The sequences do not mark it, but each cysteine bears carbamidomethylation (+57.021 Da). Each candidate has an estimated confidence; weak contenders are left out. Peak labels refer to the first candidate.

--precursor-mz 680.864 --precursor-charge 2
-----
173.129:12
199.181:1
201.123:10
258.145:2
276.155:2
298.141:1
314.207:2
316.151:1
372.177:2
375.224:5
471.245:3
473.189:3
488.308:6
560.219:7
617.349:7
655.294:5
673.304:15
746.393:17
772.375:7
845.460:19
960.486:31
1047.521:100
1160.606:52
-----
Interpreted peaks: 276.155 [y2] | 375.224 [y3] | 488.308 [y4] | 617.349 [y5] | 746.393 [y6] | 845.460 [y7] | 960.486 [y8] | 1047.521 [y9] | 1160.606 [y10] | 201.123 [b2] | 314.207 [b3] | 258.145 [y2-18] | 173.129 [a2] | 298.141 [LSD-18 internal] | 316.151 [LSD internal] | 372.177 [EEL internal] | 471.245 [VEEL internal] | 473.189 [DVEE internal]
Putative IDs: {"SLLSDVEELVEK": "99%"}
Chemical formula: C59H101N13O23
Calculated mass: 1359.7133 Da
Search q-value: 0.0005
Protein's organism: Homo sapiens
Precursor neutral mass: 1359.713 Da
Order taken from the database: S1-L2, E11-K12

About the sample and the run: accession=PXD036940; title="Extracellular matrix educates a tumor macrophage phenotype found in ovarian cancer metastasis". Sampled organism(s): Homo sapiens. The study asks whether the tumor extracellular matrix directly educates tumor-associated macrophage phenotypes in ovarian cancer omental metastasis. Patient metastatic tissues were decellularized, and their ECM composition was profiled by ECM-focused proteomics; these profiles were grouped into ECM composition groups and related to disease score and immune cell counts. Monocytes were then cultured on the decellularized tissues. Sample conditions: clinical group: ovarian cancer metastasis; extract: ECM enrichment, urea solubilization, trypsin digest. The sample was digested using trypsin. Spectra were acquired on Q Exactive.